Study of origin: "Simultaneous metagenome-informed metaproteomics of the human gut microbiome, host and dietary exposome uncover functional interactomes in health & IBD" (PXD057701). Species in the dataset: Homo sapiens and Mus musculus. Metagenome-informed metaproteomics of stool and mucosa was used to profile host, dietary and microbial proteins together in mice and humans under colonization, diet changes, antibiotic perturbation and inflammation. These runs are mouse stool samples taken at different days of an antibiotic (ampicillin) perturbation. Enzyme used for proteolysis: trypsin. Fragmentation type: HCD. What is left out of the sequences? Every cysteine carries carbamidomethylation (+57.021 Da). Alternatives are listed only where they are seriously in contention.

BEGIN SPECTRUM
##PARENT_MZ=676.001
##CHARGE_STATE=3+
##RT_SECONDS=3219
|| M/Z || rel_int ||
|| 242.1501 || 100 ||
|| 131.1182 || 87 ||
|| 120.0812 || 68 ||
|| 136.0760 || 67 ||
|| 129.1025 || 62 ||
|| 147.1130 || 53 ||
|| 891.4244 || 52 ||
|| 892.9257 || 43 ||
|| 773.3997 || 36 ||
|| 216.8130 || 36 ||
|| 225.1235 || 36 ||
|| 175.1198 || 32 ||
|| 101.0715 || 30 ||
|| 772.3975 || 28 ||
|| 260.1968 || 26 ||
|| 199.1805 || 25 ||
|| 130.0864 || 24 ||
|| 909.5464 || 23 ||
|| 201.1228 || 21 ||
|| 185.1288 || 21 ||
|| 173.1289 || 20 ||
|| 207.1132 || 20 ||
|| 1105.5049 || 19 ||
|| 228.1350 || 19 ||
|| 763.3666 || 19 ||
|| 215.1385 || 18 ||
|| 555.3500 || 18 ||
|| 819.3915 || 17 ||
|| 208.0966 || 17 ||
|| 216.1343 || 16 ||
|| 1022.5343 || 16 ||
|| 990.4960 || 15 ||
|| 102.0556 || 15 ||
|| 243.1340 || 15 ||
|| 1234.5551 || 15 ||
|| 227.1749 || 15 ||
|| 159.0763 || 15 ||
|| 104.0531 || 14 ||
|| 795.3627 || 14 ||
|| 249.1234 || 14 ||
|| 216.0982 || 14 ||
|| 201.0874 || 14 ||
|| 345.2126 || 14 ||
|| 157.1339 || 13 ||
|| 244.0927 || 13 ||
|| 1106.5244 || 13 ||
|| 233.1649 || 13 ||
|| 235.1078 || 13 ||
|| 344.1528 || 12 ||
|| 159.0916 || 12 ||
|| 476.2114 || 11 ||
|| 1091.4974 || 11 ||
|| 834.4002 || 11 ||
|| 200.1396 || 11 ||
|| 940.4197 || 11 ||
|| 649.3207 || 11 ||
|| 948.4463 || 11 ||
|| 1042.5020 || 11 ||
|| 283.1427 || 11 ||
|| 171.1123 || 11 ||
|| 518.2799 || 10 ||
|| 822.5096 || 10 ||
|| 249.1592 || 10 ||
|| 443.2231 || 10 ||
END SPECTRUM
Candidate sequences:
* LQFSTSKEDVGANMEEIK (99%)
Modified residues: none
Explained intensity: 45%
Bonds covered: 12 of 17
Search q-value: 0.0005
Taxon: Mus musculus
Observed mass: 2024.981 Da
Assigned peaks: 147.1130: y1, 260.1968: y2, 518.2799: y4, 649.3207: y5, 763.3666: y6, 834.4002: y7, 891.4244: y8, 990.4960: y9, 1105.5049: y10, 1234.5551: y11, 892.9257: y16^2+, 242.1501: b2, 819.3915: b15^2+, 129.1025: y1-H2O, 130.0864: y1-NH3, 948.4463: y17-NH3^2+, 225.1235: b2-NH3, 228.1350: int. VGA, 101.0715: immonium Q, 102.0556: immonium E, 104.0531: immonium M, 120.0812: immonium F